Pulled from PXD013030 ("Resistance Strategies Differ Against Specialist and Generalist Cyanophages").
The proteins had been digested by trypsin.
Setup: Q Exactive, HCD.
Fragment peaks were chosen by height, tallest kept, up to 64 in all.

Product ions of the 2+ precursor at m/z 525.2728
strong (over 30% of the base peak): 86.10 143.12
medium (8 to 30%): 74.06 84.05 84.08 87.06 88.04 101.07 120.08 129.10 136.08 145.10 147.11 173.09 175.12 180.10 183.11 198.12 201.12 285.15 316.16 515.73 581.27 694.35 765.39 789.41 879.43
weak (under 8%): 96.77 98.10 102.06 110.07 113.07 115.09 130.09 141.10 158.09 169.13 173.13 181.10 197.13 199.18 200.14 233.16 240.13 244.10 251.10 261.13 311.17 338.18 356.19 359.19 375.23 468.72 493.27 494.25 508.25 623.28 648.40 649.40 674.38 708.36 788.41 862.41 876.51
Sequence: (+57.02)-LNALNEYR
Confidence: likely, 75%
Observed mass: 1048.531 Da
Assigned peaks: imm(E-H2O) at 84.05, imm(L/I) at 86.10, imm(N) at 87.06, imm(E) at 102.06, imm(Y) at 136.08, a1+ at 143.12, y1-NH3+ at 158.09, y1+ at 175.12, b2+ at 285.15, y2+ at 338.18, b3+ at 356.19, y4+ at 581.27, y5+ at 694.35, y6+ at 765.39, y7-NH3+ at 862.41, y7+ at 879.43